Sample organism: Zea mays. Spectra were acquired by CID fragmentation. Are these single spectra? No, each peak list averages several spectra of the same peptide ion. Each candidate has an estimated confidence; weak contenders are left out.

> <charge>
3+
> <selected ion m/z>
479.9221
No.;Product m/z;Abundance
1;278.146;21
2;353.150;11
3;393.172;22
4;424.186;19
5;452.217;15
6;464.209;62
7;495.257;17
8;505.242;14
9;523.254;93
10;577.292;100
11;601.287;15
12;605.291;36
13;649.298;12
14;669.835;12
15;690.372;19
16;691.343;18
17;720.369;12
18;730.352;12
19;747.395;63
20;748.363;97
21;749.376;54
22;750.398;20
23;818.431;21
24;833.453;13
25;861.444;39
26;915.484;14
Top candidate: VTGHGAPAGLLADMK - 99%
Mods: none
Share of listed intensity explained: 88%
Ions assigned:
| m/z | ion |
|---|---|
| 577.29 | y5 |
| 748.36 | b9 |
| 523.25 | b6 |
| 747.40 | y7 |
| 464.21 | y4 |
| 749.38 | b9 M+1 |
| 861.44 | b10 |
| 393.17 | y3 |
| 278.15 | y2 |
| 818.43 | y8 |
| 690.37 | y6 |
| 691.34 | b8 |
| 495.26 | a6 |
| 452.22 | b5 |
| 505.24 | b6-H2O |
| 915.48 | y9 |
| 833.45 | a10 |
| 720.37 | a9 |
| 669.84 | y14^2 |
| 730.35 | b9-H2O |
| 353.15 | TGHG internal |